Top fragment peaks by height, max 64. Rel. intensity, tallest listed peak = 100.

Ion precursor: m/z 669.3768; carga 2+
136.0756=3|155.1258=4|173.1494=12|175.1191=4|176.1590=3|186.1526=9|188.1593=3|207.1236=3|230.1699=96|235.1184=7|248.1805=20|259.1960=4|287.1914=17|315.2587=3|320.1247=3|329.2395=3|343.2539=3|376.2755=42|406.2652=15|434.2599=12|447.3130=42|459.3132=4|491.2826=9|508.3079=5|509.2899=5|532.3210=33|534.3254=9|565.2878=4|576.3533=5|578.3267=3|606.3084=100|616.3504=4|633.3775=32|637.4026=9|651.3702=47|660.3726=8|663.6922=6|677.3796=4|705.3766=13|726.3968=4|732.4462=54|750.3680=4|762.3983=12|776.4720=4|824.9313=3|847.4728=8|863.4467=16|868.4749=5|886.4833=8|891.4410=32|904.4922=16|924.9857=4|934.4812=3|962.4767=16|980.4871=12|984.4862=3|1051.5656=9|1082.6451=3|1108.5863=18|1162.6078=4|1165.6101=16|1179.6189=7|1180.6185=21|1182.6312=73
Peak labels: 230.1699 is tag ion | 259.1960 is a1 | 287.1914 is b1 | 320.1247 is int FGD | 376.2755 is y1 | 406.2652 is a2 | 434.2599 is b2 | 447.3130 is y2 | 491.2826 is b3 | 576.3533 is y3 | 606.3084 is b4 | 616.3504 is y4-NH3 | 633.3775 is y4 | 660.3726 is p-H2O++ | 677.3796 is a5 | 705.3766 is b5 | 732.4462 is y5 | 762.3983 is b6 | 847.4728 is y6 | 863.4467 is a7 | 886.4833 is y7-H2O | 891.4410 is b7 | 904.4922 is y7 | 934.4812 is a8 | 962.4767 is b8 | 1051.5656 is y8
Assignment: [TMT6plex]-GFGDVGEAK[TMT6plex] (99%)
Molecular formula: C54[13C]8H98N12[15N]2O18 | Monoisotopic mass: 1336.7393 Da | Explained intensity: 60% | Bonds covered: 8 of 8 | Source protein: Ubiquitin associated protein 2 like (UBAP2L, A0A8C0P5M4) | Protein positions: 370-378 | Species: Canis lupus | Measured neutral mass: 1336.739 Da

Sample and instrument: Species: Canis lupus familiaris. Experimental condition: strain: MDCK-II. Digest: trypsin. The instrument in this experiment was Orbitrap Fusion Lumos.